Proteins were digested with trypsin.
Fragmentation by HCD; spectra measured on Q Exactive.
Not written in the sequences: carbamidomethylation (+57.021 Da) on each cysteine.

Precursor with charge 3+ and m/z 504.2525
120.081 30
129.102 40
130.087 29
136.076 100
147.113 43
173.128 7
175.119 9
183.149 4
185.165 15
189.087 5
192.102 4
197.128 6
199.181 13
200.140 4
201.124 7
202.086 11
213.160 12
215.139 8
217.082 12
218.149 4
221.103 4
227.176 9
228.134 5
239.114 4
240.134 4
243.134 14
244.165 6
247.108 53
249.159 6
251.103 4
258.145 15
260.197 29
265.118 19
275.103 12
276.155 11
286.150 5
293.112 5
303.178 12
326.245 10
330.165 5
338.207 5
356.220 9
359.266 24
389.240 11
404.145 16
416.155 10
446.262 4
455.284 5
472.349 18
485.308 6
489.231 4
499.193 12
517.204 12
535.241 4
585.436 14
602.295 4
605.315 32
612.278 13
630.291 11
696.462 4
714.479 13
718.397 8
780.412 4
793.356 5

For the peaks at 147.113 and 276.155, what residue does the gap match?
Difference 129.042, in line with glutamate (E) (residue mass 129.043).

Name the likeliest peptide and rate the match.
1. DYHTLYISEIEK (very strong)

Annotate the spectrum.
147.113 -> y1 | 276.155 -> y2 | 389.240 -> y3 | 605.315 -> y5 | 718.397 -> y6 | 416.155 -> b3 | 517.204 -> b4 | 630.291 -> b5 | 793.356 -> b6 | 129.102 -> y1-H2O | 130.087 -> y1-NH3 | 258.145 -> y2-H2O | 499.193 -> b4-H2O | 612.278 -> b5-H2O | 251.103 -> a2 | 602.295 -> a5 | 330.165 -> ISE internal | 136.076 -> Y immonium

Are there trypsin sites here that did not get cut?
None present.

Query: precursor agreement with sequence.
Since the calculated m/z is 504.2523, the error works out to +0.4 ppm.

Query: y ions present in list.
y1, y2, y3, y5 and y6.

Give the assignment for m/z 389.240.
m/z 389.240 corresponds to y3, i.e. the last 3 residues (IEK), charge 1+.